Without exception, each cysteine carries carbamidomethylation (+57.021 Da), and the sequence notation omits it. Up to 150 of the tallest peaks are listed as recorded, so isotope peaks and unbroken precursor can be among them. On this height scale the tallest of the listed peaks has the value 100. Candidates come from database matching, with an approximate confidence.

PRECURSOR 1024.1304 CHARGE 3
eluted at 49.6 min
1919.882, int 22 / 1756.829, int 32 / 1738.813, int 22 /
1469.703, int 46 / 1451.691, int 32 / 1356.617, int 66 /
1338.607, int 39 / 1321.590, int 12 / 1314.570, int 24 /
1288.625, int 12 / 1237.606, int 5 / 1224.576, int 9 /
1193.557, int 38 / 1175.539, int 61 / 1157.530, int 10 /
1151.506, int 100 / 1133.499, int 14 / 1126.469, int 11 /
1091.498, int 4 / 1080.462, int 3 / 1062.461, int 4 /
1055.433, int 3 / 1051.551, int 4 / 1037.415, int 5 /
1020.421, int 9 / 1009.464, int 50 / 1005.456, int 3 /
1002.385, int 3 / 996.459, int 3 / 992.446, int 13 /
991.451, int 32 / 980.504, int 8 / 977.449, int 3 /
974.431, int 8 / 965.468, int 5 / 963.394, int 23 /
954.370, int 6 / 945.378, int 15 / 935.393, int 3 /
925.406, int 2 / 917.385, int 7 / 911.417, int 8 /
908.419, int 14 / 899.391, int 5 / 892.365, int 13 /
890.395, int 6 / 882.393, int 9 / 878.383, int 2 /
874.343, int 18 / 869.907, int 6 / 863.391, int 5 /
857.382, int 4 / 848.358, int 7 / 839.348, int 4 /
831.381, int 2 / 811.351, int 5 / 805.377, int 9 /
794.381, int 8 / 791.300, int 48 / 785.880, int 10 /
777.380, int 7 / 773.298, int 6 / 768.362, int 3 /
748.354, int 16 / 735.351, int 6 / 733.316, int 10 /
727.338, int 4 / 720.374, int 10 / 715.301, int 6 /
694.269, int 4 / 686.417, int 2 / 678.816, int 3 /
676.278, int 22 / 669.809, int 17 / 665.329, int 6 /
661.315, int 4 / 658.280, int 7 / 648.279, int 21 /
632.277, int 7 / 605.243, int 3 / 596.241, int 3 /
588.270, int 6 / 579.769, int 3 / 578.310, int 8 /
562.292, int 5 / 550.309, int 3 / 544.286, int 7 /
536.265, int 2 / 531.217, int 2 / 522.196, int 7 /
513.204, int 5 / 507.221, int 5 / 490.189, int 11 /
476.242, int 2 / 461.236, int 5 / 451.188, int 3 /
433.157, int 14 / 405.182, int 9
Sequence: YLGPFSENTPSYLTGEYPGDYGWDTAGL (confidence 90%)
Mods: none
Calculated mass: 3069.3556 Da
Mass error: +4.5 ppm
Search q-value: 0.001
Fragment annotation: 451.188 is internal TGEY; 476.242 is y5; 550.309 is a5; 562.292 is internal PSYLT; 578.310 is b5; 665.329 is b6; 676.278 is internal PGDYGW; 794.381 is b7; 882.393 is y8; 890.395 is b8-18; 908.419 is b8; 991.451 is b9-18; 992.446 is b9-18+i; 1009.464 is b9; 1133.499 is y11-18; 1151.506 is y11; 1175.539 is b11-18; 1193.557 is b11; 1314.570 is y12; 1338.607 is b12-18; 1356.617 is b12; 1451.691 is b13-18; 1469.703 is b13; 1738.813 is b16-18; 1756.829 is b16; 1919.882 is b17

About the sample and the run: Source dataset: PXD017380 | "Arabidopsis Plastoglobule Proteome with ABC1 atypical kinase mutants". Taxon: Arabidopsis thaliana. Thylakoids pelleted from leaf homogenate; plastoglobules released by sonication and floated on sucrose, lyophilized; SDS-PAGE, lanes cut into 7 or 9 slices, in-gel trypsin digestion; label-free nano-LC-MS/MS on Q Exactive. Recorded for this sample: strain: Col-0; time: 2.5 weeks growth; medium: soil, 16 hour photoperiod. Digestion protease: trypsin. Acquisition was done on Q Exactive.